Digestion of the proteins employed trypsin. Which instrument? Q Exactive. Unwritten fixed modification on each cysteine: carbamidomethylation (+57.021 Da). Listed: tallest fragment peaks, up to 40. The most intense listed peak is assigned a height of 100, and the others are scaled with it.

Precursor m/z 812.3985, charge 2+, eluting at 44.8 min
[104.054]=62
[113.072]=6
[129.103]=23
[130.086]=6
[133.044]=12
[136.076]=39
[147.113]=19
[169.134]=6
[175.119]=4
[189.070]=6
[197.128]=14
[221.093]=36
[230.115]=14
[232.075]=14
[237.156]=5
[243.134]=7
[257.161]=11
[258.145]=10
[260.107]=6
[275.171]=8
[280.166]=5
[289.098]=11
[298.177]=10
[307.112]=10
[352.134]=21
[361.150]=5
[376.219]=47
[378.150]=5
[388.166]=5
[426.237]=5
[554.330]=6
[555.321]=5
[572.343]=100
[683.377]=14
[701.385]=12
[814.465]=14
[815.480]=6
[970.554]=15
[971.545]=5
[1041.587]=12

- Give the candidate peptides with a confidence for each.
  YGMACAGVIEPVTQK (confidence 0.99)

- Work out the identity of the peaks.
  147.113 -> y1, 275.171 -> y2, 376.219 -> y3, 572.343 -> y5, 701.385 -> y6, 814.465 -> y7, 970.554 -> y9, 1041.587 -> y10, 221.093 -> b2, 352.134 -> b3, 129.103 -> y1-H2O, 130.086 -> y1-NH3, 257.161 -> y2-H2O, 258.145 -> y2-NH3, 554.330 -> y5-H2O, 555.321 -> y5-NH3, 683.377 -> y6-H2O, 169.134 -> internal-PV-CO, 189.070 -> internal-GM, 197.128 -> internal-PV, 230.115 -> internal-TQ, 232.075 -> internal-AC, 243.134 -> internal-IE, 260.107 -> internal-GMA, 280.166 -> internal-PVT-H2O, 289.098 -> internal-CAG, 298.177 -> internal-PVT, 388.166 -> internal-CAGV, 426.237 -> internal-PVTQ, 104.054 -> immonium M, 133.044 -> immonium C(cam), 136.076 -> immonium Y